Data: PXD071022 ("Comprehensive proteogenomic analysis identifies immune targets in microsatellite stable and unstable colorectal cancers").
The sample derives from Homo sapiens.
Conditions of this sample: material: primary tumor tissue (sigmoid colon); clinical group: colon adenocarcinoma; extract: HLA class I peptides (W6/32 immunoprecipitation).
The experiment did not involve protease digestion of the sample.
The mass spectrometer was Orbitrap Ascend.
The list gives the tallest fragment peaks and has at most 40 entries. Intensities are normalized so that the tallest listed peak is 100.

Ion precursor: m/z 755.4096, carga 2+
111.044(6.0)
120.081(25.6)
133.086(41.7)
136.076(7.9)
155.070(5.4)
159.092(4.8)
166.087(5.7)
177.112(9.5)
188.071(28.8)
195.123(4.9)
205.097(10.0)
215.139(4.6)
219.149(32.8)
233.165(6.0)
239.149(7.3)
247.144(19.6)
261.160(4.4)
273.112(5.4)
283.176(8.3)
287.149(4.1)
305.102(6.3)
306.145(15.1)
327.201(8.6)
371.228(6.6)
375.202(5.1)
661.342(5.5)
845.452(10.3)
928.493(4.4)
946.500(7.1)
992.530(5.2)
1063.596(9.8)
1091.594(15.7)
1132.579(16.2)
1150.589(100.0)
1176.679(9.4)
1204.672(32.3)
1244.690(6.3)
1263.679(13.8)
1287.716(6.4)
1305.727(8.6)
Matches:
1. VFIPYRESVLTW (prob. 0.99)
Error: +1.3 ppm
Matched intensity: 65%
Protein: Kinesin-like protein KIF14 (KIF14, Q15058)
Precursor neutral mass: 1508.805 Da
Interpreted peaks:
120.081 → imm F
136.076 → imm Y
159.092 → imm W
205.097 → y1
215.139 → internal LT
219.149 → a2
233.165 → internal FI-CO
247.144 → b2
261.160 → internal FI
306.145 → y2
992.530 → b8
1063.596 → a9
1091.594 → b9
1132.579 → y9-H2O
1150.589 → y9
1176.679 → a10
1204.672 → b10
1263.679 → y10
1287.716 → b11-H2O
1305.727 → b11